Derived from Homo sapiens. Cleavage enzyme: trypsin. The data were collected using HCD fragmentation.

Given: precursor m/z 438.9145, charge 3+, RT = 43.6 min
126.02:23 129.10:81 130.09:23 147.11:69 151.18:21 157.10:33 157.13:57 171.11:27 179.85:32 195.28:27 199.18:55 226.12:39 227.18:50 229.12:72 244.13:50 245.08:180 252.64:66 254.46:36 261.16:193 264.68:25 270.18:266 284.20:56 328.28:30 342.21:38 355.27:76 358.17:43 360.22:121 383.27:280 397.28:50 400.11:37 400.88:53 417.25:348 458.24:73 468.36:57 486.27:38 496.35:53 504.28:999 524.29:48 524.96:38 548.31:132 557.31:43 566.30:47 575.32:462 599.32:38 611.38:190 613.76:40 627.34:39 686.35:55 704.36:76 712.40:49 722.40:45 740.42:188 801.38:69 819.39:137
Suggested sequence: VGILLDEASGVNK
Confidence: 0.99
Other candidates: nothing close
Mods: none; Elemental formula: C57H99N15O20; Calculated monoisotopic mass: 1313.7191 Da; Intensity explained: 84%; From protein: Exosome complex component 10 (EXOSC10, Q01780); Position in protein: 124-136; Taxon: Homo sapiens; Observed mass: 1313.722 Da; Order taken from the database: V1-G2
Fragment matches:
y(1) 147.11
y(2) 261.16
y(3) 360.22
y(4) 417.25
y(5) 504.28
y(5)++ 252.64
y(6) 575.32
y(7) 704.36
y(8) 819.39
b(2) 157.10
b(3) 270.18
b(4) 383.27
b(5) 496.35
b(6) 611.38
b(7) 740.42
y(1)-NH3 130.09
y(2)-NH3 244.13
y(5)-H2O 486.27
y(6)-H2O 557.31
y(7)-H2O 686.35
y(8)-H2O 801.38
y(12)-H2O++ 599.32
b(7)-H2O 722.40
a(2) 129.10
a(4) 355.27
a(5) 468.36
internal GI 171.11
internal IL-CO 199.18
internal IL 227.18
internal LD 229.12
internal DE 245.08
internal GIL 284.20
internal LDE 358.17
internal GILL 397.28